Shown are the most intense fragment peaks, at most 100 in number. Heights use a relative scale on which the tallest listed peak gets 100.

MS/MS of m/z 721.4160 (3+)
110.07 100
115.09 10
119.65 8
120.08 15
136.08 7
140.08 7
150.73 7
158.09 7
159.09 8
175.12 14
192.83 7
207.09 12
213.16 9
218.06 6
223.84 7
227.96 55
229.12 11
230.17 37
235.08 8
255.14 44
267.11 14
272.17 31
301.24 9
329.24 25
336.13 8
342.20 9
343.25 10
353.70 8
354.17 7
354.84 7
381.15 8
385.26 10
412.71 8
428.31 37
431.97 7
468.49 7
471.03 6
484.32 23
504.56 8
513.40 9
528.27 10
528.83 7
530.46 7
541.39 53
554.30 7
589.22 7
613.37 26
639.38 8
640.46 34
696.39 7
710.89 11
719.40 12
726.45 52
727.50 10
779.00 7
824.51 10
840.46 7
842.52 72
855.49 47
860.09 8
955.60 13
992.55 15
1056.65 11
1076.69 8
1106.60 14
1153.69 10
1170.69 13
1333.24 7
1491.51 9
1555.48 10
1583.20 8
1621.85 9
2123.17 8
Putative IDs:
- [TMT6plex]-VVLVSDLTNHELEVLPR (near certain, 99%)
Mods: a TMT 6/10/11-plex tag on the N-terminus; Elemental formula: C94[13C]4H165N24[15N]O29; Explained intensity: 67%; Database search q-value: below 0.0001; Source protein: Transcription elongation factor SPT5 (Spt5, Q9V460); Observed mass: 2161.226 Da; Stretches of unproven order: none
Fragment matches: 110.07: immonium H, 842.52: b6, 541.39: b3, 726.45: y6, 855.49: y7, 255.14: y2-17, 230.17: cleaved tag, 428.31: b2, 640.46: b4, 272.17: y2, 613.37: y5, 329.24: b1, 484.32: y4, 992.55: y8, 267.11: int HE, 1106.60: y9, 175.12: y1, 1170.69: b9, 955.60: b7, 229.12: int DL, 1056.65: b8, 824.51: b6-18, 385.26: y3, 727.50: b5, 213.16: int VL, 301.24: a1, 1621.85: y14, 513.40: a3, 342.20: int LEV, 381.15: int NHE, 158.09: y1-17

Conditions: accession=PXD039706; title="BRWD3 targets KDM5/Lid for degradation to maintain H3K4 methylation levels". The sample derives from Drosophila melanogaster. Sample details: material: embryos; time: 18-24 h after egg laying; extract: anti-HA immunoprecipitation; mixed conditions: BRWD3-HA IP and Oregon-R control IP, 3 replicates each. Digestion enzyme: trypsin. Tandem mass spectra were obtained on Orbitrap Fusion by means of HCD fragmentation.